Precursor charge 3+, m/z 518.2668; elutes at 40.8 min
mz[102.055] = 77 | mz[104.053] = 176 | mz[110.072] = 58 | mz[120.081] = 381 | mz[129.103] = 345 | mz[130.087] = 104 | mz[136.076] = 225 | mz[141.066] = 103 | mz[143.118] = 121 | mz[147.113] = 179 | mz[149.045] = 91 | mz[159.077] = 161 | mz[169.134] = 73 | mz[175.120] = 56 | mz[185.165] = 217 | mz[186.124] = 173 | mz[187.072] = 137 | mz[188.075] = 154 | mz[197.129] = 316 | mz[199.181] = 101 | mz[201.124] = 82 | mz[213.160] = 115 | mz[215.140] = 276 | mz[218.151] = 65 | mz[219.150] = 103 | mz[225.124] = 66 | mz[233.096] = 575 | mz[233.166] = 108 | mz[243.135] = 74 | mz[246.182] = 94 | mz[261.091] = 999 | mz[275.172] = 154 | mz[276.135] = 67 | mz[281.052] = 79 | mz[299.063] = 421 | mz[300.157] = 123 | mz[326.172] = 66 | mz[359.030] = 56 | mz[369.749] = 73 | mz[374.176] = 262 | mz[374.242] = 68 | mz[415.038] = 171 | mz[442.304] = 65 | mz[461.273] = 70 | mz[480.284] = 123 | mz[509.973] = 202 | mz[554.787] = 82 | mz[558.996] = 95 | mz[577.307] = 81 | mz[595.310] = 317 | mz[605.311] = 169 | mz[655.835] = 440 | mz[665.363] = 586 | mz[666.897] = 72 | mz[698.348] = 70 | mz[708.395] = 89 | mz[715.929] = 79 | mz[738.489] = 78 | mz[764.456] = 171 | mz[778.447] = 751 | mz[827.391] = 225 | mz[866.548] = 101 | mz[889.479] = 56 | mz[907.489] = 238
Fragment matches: 147.113 is y1 +K; 246.182 is y2 +V; 197.129 is y3(2+) +F; 480.284 is y4 +S; 595.310 is y5 +D; 708.395 is y6 +I; 554.787 is y9(2+) +RDE; 605.311 is y10(2+) +T; 655.835 is y11(2+) +T; 243.135 is b2 +EL; 129.103 is y1-18; 130.087 is y1-17; 225.124 is b2-18; 326.172 is b3-18; 698.348 is b6-18; 827.391 is b7-18; 102.055 is a1; 215.140 is a2; 120.081 is Imm-F
Assignment: ELTTRDEIDSFVK
Probability correct: 99%
Runners-up: n/a
Elemental formula: C67H109N17O25 | Calculated mass: 1551.7781 Da | Mass error: +0.3 ppm | Matched intensity: 30% | Bonds covered: 9 of 12 | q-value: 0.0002 | Measured neutral mass: 1551.779 Da

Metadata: Recorded for this sample: organism: mouse cecal microbiota; treatment: 100% U-13C glucose labelling; medium: deoxygenated M9 medium with 0.3 g/L sodium thioglycolate; setting: anaerobic incubation. Digested with trypsin. Mass spectrometer Orbitrap Fusion Lumos, fragmentation HCD.